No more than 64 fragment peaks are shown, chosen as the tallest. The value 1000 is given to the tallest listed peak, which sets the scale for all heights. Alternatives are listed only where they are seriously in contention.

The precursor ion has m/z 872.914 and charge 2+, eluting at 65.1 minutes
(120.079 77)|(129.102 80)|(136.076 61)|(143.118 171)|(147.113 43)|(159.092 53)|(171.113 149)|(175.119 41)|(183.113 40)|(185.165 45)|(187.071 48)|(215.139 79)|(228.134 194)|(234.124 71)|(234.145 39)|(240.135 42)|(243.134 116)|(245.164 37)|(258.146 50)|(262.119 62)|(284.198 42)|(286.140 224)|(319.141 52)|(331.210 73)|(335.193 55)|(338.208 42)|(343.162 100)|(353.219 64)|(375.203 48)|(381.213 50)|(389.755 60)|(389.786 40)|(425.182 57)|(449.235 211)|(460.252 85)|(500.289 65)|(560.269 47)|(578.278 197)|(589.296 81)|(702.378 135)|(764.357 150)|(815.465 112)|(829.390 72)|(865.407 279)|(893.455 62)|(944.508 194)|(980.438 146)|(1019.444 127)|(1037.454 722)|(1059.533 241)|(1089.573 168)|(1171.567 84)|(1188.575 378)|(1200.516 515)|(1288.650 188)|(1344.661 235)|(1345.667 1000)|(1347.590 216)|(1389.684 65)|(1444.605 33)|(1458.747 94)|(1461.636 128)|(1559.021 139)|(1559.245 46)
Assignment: GILNFYGDTWENTSK (99%)
PTMs: none
Molecular formula: C79H113N19O26
Theoretical neutral mass: 1743.8104 Da
Bonds covered: 13 of 14
Order not fixed by the main ion series: G1-I2
Ion assignments:
- y9, 1037.454
- y10, 1200.516
- y7, 865.407
- y11, 1347.590
- y4, 449.235
- y5, 578.278
- int(LN), 228.134
- a2, 143.118
- y6, 764.357
- b2, 171.113
- y8, 980.438
- y12, 1461.636
- y9-H2O, 1019.444
- y1-H2O, 129.102
- immonium F, 120.079
- int(NF-CO), 234.124
- int(NF), 262.119
- immonium Y, 136.076
- int(NFY), 425.182
- y3, 335.193
- immonium W, 159.092
- b4-NH3, 381.213
- int(LNF), 375.203
- y5-H2O, 560.269
- y1, 147.113
- b3, 284.198
- y2, 234.145
- y12-NH3, 1444.605
Probably mixed in: ADVIGVEDEIIEEGVR, charge 2, m/z 871.95; its peaks: y1 175.119, b2 187.071, b3 286.140, y3 331.210, y4 460.252, y5 589.296, y6 702.378, y7 815.465, y8 944.508, y9 1059.533, y10 1188.575, y12 1344.661

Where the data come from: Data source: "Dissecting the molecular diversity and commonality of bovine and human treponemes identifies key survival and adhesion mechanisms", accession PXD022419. Enzyme: trypsin. For these measurements the instrument was Q Exactive.